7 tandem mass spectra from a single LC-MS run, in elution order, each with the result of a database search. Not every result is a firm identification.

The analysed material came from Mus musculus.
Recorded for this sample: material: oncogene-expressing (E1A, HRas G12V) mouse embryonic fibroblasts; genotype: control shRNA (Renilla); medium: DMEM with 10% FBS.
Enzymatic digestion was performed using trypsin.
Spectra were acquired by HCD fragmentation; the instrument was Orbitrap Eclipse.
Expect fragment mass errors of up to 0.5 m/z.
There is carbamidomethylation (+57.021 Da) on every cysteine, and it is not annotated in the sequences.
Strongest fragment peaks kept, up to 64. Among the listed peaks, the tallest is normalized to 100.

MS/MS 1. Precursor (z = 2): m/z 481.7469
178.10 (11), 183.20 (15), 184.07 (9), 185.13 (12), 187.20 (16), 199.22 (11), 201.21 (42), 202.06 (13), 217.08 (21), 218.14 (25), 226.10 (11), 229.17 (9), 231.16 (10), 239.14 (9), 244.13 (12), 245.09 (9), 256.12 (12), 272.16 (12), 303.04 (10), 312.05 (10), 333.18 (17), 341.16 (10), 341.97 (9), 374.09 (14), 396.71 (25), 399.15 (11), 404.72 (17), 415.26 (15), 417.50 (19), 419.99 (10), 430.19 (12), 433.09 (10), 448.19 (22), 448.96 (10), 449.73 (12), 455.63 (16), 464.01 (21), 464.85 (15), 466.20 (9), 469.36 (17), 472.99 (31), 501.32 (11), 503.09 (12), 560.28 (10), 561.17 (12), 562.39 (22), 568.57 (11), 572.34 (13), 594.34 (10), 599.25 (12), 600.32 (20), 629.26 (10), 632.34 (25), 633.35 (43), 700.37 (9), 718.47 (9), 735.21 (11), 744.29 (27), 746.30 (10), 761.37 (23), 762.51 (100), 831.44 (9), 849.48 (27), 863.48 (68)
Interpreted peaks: [(218.14, "y2"), (333.18, "y3"), (448.19, "y4"), (632.34, "y6"), (761.37, "y7"), (201.21, "b2"), (629.26, "b6"), (744.29, "b7"), (430.19, "y4-H2O"), (183.20, "b2-H2O")]
Candidate: VTEALDDAK picked at isotope +1
Conf.: almost certain
Competing matches: none found

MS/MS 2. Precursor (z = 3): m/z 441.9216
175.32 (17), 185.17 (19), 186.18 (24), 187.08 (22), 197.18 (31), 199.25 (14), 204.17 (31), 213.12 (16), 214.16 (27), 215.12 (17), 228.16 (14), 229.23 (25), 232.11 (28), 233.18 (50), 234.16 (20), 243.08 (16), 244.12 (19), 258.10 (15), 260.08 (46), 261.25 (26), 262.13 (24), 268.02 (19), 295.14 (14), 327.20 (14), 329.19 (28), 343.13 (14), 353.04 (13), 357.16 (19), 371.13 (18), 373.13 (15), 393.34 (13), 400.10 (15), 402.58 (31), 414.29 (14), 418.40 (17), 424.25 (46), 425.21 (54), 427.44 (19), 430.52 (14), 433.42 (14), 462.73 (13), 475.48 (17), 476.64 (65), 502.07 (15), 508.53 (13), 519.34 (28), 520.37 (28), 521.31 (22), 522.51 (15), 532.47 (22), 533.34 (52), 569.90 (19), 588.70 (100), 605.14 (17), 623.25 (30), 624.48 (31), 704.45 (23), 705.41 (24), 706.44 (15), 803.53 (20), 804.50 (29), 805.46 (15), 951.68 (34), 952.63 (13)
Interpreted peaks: [(260.08, "y2"), (204.17, "y3^2+"), (520.37, "y4"), (704.45, "y6"), (476.64, "y8^2+"), (371.13, "b3"), (803.53, "b7"), (402.58, "b7^2+"), (532.47, "b9^2+"), (588.70, "b10^2+"), (343.13, "a3"), (353.04, "y6^2+ or b3-H2O")]
Candidate: ICPFTIAIFLK picked at isotope +1
Conf.: more likely than not
Competing matches: none found

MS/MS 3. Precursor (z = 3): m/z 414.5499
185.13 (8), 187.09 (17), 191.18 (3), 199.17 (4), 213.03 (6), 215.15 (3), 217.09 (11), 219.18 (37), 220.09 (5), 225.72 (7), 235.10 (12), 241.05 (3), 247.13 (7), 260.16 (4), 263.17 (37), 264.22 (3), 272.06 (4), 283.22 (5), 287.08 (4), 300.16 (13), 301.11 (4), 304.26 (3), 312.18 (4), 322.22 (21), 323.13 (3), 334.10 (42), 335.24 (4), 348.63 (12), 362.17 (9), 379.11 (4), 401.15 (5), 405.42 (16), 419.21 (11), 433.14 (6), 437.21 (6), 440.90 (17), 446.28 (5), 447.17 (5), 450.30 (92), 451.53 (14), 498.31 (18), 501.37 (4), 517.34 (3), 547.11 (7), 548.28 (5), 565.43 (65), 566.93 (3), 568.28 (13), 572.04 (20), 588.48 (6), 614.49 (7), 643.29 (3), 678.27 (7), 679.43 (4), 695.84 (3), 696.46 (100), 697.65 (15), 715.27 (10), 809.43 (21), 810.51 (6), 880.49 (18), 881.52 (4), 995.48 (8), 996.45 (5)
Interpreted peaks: [(450.30, "y3"), (565.43, "y4"), (283.22, "y4^2+"), (696.46, "y5"), (348.63, "y5^2+"), (809.43, "y6"), (405.42, "y6^2+"), (880.49, "y7"), (440.90, "y7^2+"), (995.48, "y8"), (498.31, "y8^2+"), (572.04, "y9^2+"), (247.13, "b2"), (362.17, "b3"), (433.14, "b4"), (217.09, "b4^2+"), (219.18, "a2"), (334.10, "a3"), (697.65, "y5 M+1"), (810.51, "y6 M+1"), (881.52, "y7 M+1"), (996.45, "y8 M+1")]
Candidate: VFDAIMN[+0.9840]FRK
Conf.: highly likely
Competing matches: none found

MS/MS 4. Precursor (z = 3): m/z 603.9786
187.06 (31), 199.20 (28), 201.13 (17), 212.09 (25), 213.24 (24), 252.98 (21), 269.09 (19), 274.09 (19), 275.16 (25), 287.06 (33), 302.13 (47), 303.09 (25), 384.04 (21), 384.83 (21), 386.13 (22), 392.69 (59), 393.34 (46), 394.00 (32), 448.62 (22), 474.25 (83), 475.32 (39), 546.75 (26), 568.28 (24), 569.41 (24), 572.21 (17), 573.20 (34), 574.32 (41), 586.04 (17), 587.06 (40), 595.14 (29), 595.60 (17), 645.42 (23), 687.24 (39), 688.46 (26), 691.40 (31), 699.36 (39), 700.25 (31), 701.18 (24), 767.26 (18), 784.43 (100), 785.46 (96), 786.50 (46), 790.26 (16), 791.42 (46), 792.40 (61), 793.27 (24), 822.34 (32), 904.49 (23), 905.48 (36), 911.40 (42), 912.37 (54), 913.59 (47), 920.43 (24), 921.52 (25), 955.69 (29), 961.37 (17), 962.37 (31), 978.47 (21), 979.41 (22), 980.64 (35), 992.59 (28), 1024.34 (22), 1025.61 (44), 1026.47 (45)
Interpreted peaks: [(199.20, "y3^2+"), (955.69, "y8"), (1026.47, "y9"), (791.42, "y14^2+"), (573.20, "b5"), (287.06, "b5^2+"), (687.24, "b6"), (784.43, "b7"), (392.69, "b7^2+"), (1025.61, "b10"), (212.09, "b2-NH3"), (201.13, "a2"), (767.26, "b7-NH3 or y6-H2O")]
Candidate: Q[+0.9840]VKESNPALGIDCLHK
Conf.: more likely than not
Competing matches: QVKESN[+0.9840]PALGIDCLHK (less likely)
The peaks do not settle the modification site.

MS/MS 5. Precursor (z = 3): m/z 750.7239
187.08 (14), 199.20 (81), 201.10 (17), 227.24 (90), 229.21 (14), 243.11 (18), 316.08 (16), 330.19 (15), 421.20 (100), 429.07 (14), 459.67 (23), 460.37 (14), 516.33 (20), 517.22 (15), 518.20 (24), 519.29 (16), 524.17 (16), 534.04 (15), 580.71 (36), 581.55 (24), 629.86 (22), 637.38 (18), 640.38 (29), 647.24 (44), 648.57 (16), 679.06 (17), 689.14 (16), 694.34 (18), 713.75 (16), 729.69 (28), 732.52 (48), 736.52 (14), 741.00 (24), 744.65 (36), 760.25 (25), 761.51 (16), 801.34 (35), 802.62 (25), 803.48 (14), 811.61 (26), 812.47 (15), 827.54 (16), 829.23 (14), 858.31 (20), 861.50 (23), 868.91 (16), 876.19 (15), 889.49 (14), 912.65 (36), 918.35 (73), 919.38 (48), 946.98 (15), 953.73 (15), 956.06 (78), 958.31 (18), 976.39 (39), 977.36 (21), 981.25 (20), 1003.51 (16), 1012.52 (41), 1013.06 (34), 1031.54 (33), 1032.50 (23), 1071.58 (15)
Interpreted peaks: [(421.20, "y4"), (647.24, "y6"), (801.34, "y8"), (694.34, "y14^2+"), (811.61, "y16^2+"), (868.91, "y17^2+"), (912.65, "y18^2+"), (956.06, "y19^2+"), (516.33, "y5-H2O"), (199.20, "a2"), (227.24, "y2 or b2"), (802.62, "b16^2+ or y16-H2O^2+"), (1003.51, "b20-H2O^2+ or y20-H2O^2+"), (1012.52, "y20^2+ or b20^2+"), (744.65, "precursor-H2O^3+")]
Candidate: LIISSDYAYGATGHPGIIPPHA
Conf.: almost certain
Competing matches: none found

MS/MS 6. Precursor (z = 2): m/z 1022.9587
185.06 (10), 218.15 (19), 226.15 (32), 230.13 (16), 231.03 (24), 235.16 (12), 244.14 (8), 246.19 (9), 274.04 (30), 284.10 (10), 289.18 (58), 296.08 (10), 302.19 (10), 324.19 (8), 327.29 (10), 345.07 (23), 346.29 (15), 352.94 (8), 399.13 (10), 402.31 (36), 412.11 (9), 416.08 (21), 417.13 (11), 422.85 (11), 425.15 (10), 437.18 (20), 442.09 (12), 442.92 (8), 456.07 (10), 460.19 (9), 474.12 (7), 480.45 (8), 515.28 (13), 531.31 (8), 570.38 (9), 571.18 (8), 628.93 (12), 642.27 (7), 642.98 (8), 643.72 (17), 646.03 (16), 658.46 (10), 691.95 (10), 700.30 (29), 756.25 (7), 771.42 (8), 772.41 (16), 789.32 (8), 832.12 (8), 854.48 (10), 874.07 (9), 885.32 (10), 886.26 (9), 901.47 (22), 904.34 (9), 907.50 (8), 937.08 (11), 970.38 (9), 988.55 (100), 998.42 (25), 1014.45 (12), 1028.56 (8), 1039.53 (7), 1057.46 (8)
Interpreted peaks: [(218.15, "y2"), (289.18, "y3"), (402.31, "y4"), (515.28, "y5"), (772.41, "y7"), (901.47, "y8"), (988.55, "y9"), (700.30, "y12^2+"), (231.03, "b2"), (302.19, "b3"), (416.08, "b4"), (531.31, "b5"), (646.03, "b6"), (1057.46, "b9"), (284.10, "b3-H2O"), (399.13, "b4-NH3"), (1039.53, "b9-H2O"), (274.04, "a3")]
Candidate: DDANN[+0.9840]DPQWSEEQLIAAK
Conf.: about even
Competing matches: DDAN[+0.9840]NDPQWSEEQLIAAK (about even)
The peaks do not settle the modification site.

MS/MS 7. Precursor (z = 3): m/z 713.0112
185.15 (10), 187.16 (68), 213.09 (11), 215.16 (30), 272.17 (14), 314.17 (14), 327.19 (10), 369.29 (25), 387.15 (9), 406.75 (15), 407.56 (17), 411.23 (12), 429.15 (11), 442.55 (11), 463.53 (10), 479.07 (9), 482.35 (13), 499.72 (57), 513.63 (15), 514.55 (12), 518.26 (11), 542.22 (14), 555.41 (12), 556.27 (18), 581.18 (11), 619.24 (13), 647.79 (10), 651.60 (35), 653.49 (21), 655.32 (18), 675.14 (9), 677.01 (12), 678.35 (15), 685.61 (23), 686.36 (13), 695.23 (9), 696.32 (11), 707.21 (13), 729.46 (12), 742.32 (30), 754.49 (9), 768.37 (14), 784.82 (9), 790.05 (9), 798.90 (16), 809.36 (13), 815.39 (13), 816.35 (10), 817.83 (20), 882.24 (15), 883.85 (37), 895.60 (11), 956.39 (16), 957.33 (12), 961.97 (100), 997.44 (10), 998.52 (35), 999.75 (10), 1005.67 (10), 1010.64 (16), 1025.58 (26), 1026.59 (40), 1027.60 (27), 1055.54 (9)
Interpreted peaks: [(1025.58, "y10"), (187.16, "b2"), (997.44, "b10"), (499.72, "b10^2+"), (1010.64, "b20^2+")]
Candidate: EGDVLDPASLDTLSTTDFAAV
Conf.: less likely
Competing matches: none found